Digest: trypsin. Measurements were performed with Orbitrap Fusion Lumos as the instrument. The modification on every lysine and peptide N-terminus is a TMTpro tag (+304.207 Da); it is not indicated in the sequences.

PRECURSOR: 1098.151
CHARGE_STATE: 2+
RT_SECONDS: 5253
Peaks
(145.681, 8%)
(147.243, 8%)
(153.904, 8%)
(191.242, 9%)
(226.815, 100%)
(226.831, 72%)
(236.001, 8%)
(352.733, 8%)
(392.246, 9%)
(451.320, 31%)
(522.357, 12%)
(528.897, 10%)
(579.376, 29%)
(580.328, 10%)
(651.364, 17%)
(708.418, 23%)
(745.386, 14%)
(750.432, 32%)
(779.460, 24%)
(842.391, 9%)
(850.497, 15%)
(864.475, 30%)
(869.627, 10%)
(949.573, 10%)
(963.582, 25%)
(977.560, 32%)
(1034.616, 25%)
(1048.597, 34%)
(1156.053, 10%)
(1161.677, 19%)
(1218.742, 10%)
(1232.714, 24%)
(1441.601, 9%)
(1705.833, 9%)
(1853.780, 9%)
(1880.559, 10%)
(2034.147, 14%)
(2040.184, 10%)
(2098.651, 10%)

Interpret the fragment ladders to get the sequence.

Precursor neutral mass is 2194.287 Da (m/z 1098.151, charge state 2+).

y-ion ladder, read starting at the C-terminus, from H2O plus a proton (19.018):
y1 451.320: +432.302 = K(+304.21)
y2 522.357: +71.037 = A
y3 579.376: +57.019 = G
y4 708.418: +129.042 = E
y5 779.460: +71.042 = A
y6 850.497: +71.037 = A
y7 963.582: +113.085 = L/I
y8 1034.616: +71.034 = A
y10 1218.742: +184.126 = maybe A + L/I; order not shown
Delta (MH+ - last y): 976.55 = a stretch that the mass alone does not identify

Start at 1.007 (a proton) and follow the b series from the N-terminus:
b1 392.246: +391.239 = S with the terminal +304.21
b3 580.328: +188.082 = maybe S + T; order not shown
b4 651.364: +71.036 = A
b5 750.432: +99.068 = V
b6 864.475: +114.043 = N
b7 977.560: +113.085 = L/I
b8 1048.597: +71.037 = A
b9 1161.677: +113.080 = L/I
b10 1232.714: +71.037 = A

That gives S{188.082}AVNLALALAAEGAK; these steps do not settle the rest. Each L may be isoleucine.

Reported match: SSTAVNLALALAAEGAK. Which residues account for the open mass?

- ST: calculated 188.080, observed 188.082
Total: 2194.282 Da calculated, 2194.287 Da from the precursor.

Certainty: almost certain
Interpreted peaks: 451.320: y1 +K, 522.357: y2 +A, 579.376: y3 +G, 708.418: y4 +E, 779.460: y5 +A, 850.497: y6 +A, 963.582: y7 +L, 1034.616: y8 +A, 1218.742: y10 +AL, 392.246: b1 +S, 580.328: b3 +ST, 651.364: b4 +A, 750.432: b5 +V, 864.475: b6 +N, 977.560: b7 +L, 1048.597: b8 +A, 1161.677: b9 +L, 1232.714: b10 +A